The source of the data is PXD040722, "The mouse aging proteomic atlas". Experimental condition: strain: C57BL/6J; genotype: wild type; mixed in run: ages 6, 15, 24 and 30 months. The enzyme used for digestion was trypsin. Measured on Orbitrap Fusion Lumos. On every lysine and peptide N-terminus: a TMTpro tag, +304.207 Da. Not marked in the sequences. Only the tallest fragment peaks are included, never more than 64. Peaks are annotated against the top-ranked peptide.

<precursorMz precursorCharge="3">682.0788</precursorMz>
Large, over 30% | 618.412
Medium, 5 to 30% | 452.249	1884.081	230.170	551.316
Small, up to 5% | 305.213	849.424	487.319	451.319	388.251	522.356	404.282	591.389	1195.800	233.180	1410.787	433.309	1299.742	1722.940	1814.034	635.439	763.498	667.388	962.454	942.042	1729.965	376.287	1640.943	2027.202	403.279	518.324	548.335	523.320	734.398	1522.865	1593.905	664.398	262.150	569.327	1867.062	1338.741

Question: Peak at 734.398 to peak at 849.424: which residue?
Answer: Measured gap 115.026 versus residue mass 115.027: a match to aspartate (D).

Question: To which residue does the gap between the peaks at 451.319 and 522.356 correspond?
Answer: They sit 71.037 apart, and that matches alanine (A) (residue mass 71.037).

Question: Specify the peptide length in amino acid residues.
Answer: A total of 11 residues.

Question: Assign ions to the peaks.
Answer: 305.21 cleaved tag | 376.29 a1 | 404.28 b1 | 433.31 y1-H2O | 451.32 y1 | 518.32 b2 | 522.36 y2 | 548.34 int DK | 618.41 y3-NH3 | 635.44 y3 | 734.40 b4 | 763.50 y5 | 849.42 b5 | 1195.80 y6 | 1338.74 b7 | 1522.87 b9 | 1593.91 b10 | 1640.94 y10

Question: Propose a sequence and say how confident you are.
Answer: {"VNSEDKGALAK": "99%"}